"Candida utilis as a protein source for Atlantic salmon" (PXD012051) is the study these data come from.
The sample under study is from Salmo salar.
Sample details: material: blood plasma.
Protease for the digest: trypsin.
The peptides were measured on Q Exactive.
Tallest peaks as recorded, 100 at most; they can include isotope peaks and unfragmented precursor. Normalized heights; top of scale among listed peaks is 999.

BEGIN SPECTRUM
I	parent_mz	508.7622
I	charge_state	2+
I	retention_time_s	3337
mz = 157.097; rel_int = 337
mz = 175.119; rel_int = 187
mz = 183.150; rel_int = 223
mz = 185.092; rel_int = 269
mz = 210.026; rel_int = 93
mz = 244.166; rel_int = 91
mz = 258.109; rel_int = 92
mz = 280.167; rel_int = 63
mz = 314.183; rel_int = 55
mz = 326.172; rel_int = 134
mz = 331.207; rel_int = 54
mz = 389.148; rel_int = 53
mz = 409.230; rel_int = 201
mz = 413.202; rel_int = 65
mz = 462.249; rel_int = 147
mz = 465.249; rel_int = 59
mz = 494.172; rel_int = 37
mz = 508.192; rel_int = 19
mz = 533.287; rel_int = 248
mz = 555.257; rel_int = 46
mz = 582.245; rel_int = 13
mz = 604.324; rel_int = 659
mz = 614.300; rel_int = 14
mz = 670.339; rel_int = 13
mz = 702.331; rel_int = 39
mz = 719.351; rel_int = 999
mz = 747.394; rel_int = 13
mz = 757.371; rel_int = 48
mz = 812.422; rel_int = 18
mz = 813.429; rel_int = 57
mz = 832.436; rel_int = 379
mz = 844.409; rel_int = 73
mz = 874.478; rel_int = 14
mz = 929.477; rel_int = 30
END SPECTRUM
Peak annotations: 175.119 is y1 | 331.207 is y3 | 462.249 is y4 | 533.287 is y5 | 604.324 is y6 | 719.351 is y7 | 832.436 is y8 | 465.249 is y9^2 | 185.092 is b2 | 413.202 is b4 | 314.183 is y3-17 | 702.331 is y7-17 | 280.167 is b3-18 | 157.097 is a2 | 258.109 is int DAA | 326.172 is int PID | 389.148 is int DAAM
ID: SPIDAAMVGR
Match confidence: 99%
Other possibilities: -
Modifications: none
Chemical formula: C42H73N13O14S
Error: -2.2 ppm
Share of listed intensity explained: 79%
Bonds covered: 8 of 9
Source protein: Vitronectin b isoform X1 (vtnb, A0ABM3EP01)
Location: 320-329